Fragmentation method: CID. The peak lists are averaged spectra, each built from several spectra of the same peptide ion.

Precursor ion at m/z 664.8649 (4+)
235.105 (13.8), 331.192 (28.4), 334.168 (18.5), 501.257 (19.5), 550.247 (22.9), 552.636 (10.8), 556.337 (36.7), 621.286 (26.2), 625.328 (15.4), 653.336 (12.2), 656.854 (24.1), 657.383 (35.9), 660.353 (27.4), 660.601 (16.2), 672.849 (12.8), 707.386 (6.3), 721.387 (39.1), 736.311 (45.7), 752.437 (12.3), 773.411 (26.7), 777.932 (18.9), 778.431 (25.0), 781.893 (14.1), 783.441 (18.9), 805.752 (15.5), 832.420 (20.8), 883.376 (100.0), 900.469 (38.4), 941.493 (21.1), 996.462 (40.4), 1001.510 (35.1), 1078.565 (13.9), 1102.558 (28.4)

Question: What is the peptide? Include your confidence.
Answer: IQMKPGKPLTFAEITTQDTPKPSK - very high, 99%

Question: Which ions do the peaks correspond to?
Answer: y3 (331.192), y5 (556.337), y6 (657.383), y8 (900.469), y9 (1001.510), y9^2 (501.257), y10 (1102.558), y12^2 (672.849), y14^2 (781.893), y15^2 (832.420), y17^3 (625.328), y20^2 (1078.565), y22^3 (805.752), b7 (783.441), b13^2 (721.387), b14^2 (777.932), b15^3 (552.636), prec-18^4 (660.353), prec-17^4 (660.601), b14^2+i (778.431)

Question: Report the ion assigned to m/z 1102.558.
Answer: The ion y10 accounts for m/z 1102.558: the last 10 residues (TTQDTPKPSK), charge 1+.

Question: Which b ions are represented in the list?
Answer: b7, b13, b14 and b15.